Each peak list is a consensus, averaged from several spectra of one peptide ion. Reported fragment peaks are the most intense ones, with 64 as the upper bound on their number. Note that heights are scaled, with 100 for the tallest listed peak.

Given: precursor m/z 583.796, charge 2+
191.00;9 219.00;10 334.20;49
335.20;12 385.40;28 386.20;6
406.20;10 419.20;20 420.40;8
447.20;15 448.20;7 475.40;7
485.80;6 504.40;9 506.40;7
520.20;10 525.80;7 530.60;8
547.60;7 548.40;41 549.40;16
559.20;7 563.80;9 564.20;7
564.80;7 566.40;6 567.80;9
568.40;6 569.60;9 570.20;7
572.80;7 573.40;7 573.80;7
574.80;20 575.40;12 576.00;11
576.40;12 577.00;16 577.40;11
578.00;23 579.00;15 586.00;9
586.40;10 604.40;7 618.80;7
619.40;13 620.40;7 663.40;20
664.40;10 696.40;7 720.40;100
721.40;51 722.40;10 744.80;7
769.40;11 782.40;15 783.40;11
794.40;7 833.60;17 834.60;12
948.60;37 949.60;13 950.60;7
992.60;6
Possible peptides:
#1 AFDIGDYPIR [confident, 99%]
Explained intensity: 55%
Backbone bonds with an ion: 7 of 9
Residues whose order the peaks leave open: A1-F2, P8-I9
Interpreted peaks:
191.00;9(?) 219.00;10(?) 334.20;49(b3)
335.20;12(?) 385.40;28(y3) 386.20;6(y3 M+1)
406.20;10(?) 419.20;20(a4) 420.40;8(?)
447.20;15(b4) 448.20;7(?) 475.40;7(?)
485.80;6(?) 504.40;9(b5) 506.40;7(?)
520.20;10(?) 525.80;7(?) 530.60;8(?)
547.60;7(?) 548.40;41(y4) 549.40;16(y4 M+1)
559.20;7(?) 563.80;9(?) 564.20;7(?)
564.80;7(?) 566.40;6(?) 567.80;9(?)
568.40;6(?) 569.60;9(?) 570.20;7(?)
572.80;7(?) 573.40;7(?) 573.80;7(?)
574.80;20(parent-H2O^2+) 575.40;12(?) 576.00;11(?)
576.40;12(?) 577.00;16(?) 577.40;11(?)
578.00;23(?) 579.00;15(?) 586.00;9(?)
586.40;10(?) 604.40;7(?) 618.80;7(?)
619.40;13(b6) 620.40;7(b6 M+1) 663.40;20(y5)
664.40;10(y5 M+1) 696.40;7(?) 720.40;100(y6)
721.40;51(y6 M+1) 722.40;10(?) 744.80;7(?)
769.40;11(?) 782.40;15(b7) 783.40;11(?)
794.40;7(?) 833.60;17(y7) 834.60;12(?)
948.60;37(y8) 949.60;13(y8 M+1) 950.60;7(?)
992.60;6(b9)

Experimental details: Sample origin: Danio rerio. Note that fragmentation was by CID. Fragments were measured at unit resolution, so match them within 0.5 m/z.